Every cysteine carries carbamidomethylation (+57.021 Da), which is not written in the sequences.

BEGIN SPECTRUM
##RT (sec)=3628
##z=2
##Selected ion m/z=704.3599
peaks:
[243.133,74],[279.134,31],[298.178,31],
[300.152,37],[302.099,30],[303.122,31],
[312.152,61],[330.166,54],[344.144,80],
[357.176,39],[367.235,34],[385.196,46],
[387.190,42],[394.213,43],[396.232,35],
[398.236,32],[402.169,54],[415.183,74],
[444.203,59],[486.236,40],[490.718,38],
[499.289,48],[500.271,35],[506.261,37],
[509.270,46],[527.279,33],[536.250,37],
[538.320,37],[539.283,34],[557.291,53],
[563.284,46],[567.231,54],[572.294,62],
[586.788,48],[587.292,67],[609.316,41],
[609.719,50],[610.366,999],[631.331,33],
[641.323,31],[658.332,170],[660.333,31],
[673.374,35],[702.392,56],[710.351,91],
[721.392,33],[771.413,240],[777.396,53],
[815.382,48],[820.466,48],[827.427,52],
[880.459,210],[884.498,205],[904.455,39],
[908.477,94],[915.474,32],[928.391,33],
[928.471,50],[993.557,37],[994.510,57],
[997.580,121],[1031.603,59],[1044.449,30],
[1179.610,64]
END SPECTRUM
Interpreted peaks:
506.261 y4
563.284 y5
710.351 y6
993.557 y9
1179.610 y11
344.144 b3
415.183 b4
827.427 b8-H2O
387.190 a4
Putative peptide: LDDAVALFGEMVK - fairly high
Precursor mass error: -4.5 ppm | Bond coverage: 6 of 12 | Neutral mass: 1406.705 Da | Order taken from the database: L1-D2, V5-L7, E10-K13

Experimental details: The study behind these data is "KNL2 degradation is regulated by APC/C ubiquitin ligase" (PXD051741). The sample was obtained from Arabidopsis thaliana. Conditions of this sample: extract: IgG bead affinity purification, in-gel tryptic digest. Proteins were subjected to digestion with trypsin. Measured on maXis.